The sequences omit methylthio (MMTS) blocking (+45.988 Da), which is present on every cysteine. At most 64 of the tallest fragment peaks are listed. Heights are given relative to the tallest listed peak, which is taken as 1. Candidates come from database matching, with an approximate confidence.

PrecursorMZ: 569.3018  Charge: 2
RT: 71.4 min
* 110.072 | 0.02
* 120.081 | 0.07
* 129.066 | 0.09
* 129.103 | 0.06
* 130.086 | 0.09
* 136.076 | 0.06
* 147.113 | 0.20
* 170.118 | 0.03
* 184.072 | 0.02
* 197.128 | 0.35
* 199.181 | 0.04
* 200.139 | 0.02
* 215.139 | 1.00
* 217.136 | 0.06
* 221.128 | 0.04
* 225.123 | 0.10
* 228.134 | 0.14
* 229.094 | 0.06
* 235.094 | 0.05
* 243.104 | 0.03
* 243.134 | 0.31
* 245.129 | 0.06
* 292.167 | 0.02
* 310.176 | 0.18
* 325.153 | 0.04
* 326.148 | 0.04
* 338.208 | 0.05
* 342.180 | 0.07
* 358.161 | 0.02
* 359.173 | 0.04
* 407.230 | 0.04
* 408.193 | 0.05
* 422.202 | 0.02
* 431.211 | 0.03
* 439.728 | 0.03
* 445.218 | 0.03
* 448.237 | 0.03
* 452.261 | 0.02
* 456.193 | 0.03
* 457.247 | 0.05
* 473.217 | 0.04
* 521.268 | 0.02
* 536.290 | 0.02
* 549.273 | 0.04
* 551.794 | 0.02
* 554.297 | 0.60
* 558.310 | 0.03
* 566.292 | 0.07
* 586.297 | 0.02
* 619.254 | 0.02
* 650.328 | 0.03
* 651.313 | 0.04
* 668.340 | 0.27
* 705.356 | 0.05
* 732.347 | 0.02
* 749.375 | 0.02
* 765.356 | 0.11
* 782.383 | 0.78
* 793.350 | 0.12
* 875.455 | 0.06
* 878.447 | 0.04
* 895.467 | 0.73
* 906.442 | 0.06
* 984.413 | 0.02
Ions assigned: 147.11 is y1 +K, 310.18 is y2 +Y, 457.25 is y3 +F, 554.30 is y4 +P, 668.34 is y5 +N, 782.38 is y6 +N, 895.47 is y7 +I, 448.24 is y7++, 243.13 is b2 +EI, 129.10 is y1-H2O, 130.09 is y1-NH3, 292.17 is y2-H2O, 536.29 is y4-H2O, 651.31 is y5-NH3, 765.36 is y6-NH3, 878.45 is y7-NH3, 439.73 is y7-NH3++, 225.12 is b2-H2O, 338.21 is b3-H2O, 566.29 is b5-H2O, 215.14 is a2, 200.14 is internal IN-CO, 217.14 is internal PF-CO, 228.13 is internal IN, 229.09 is internal NN, 245.13 is internal PF, 326.15 is internal NNP, 342.18 is internal INN, 359.17 is internal NPF, 408.19 is internal PFY, 473.22 is internal NNPF, 120.08 is imm(F), 136.08 is imm(Y)
Call: EIINNPFYK
Conf.: confident, 99%
Chemical formula: C54H80N12O15; Cleavages seen: 7 of 8; Neutral mass: 1136.589 Da; Residues the ladder does not order: E1-I2

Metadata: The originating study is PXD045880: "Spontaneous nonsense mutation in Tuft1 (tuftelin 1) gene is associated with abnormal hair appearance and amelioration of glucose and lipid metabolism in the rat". The specimen is from Rattus norvegicus. The sample: strain: BXH6 recombinant inbred; material: liver; genotype: Tuft1 nonsense mutant. The enzyme used for digestion was trypsin. MS/MS on Orbitrap Exploris 480, fragmentation by HCD.